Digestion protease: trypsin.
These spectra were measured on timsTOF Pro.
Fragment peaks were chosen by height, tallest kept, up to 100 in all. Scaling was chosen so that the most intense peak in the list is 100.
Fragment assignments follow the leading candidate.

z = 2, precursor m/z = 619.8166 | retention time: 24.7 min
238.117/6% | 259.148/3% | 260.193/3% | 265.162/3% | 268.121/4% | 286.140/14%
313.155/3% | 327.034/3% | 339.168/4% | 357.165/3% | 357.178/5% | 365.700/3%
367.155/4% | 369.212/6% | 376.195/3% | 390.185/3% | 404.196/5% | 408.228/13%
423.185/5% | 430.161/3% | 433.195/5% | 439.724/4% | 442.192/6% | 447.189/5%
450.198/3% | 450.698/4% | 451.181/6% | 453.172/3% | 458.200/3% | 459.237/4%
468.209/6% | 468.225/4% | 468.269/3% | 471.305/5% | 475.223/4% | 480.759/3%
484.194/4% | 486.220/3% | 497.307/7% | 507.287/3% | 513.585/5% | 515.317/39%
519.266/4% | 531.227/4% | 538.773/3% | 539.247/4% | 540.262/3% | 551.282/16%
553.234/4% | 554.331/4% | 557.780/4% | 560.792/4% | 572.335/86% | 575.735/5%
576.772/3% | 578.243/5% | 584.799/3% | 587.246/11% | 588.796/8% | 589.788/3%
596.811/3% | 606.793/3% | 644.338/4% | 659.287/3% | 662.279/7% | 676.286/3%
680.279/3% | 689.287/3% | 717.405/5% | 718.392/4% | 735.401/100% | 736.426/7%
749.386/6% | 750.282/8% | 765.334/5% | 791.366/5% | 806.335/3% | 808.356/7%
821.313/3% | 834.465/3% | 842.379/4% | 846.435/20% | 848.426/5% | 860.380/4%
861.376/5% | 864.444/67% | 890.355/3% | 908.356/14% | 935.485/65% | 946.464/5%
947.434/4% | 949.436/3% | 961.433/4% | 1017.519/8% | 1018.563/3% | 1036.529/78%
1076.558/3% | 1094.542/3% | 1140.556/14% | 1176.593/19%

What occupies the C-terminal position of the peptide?
Lysine, i.e. K.

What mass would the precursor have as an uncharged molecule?
1237.619 Da, the result of (m/z minus 1.00728) times 2.

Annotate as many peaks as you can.
260.19 y2 +IK
515.32 y5 +PGT
572.34 y6 +G
735.40 y7 +Y
864.44 y8 +E
935.49 y9 +A
1036.53 y10 +T
497.31 y5-H2O
554.33 y6-H2O
846.44 y8-H2O
459.24 y9-H2O^2
286.14 b3-H2O
357.18 b4-H2O
486.22 b5-H2O
860.38 b9-H2O
369.21 internal PGTI
447.19 internal EYGP

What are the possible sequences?
TTTAEYGPGTIK
Match probability: 99%

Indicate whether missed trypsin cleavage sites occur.
Zero missed sites.